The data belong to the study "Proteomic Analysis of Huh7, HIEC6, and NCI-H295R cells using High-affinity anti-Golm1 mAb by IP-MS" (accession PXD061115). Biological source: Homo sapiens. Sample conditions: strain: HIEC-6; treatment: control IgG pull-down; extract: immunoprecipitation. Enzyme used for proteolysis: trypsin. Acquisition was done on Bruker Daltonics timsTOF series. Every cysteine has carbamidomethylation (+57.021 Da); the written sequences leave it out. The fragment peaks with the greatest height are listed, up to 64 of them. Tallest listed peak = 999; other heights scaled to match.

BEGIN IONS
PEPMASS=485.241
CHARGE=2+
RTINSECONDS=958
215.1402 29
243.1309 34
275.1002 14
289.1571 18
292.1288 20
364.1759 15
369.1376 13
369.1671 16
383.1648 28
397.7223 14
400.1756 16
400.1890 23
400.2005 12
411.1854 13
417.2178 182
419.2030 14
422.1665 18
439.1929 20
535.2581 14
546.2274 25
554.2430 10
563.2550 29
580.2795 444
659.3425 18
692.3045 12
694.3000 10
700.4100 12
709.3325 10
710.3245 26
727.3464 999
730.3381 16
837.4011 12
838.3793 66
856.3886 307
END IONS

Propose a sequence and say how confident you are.
LQ[+0.9840]FYQNR
Confidence in the match: near certain

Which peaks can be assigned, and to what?
289.1571 y(2), 417.2178 y(3), 580.2795 y(4), 727.3464 y(5), 364.1759 y(5)++, 856.3886 y(6), 243.1309 b(2), 400.1890 y(3)-NH3, 563.2550 y(4)-NH3, 710.3245 y(5)-NH3, 215.1402 a(2), 292.1288 int. YQ, 439.1929 int. FYQ

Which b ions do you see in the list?
b2.

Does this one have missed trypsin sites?
Count: 0.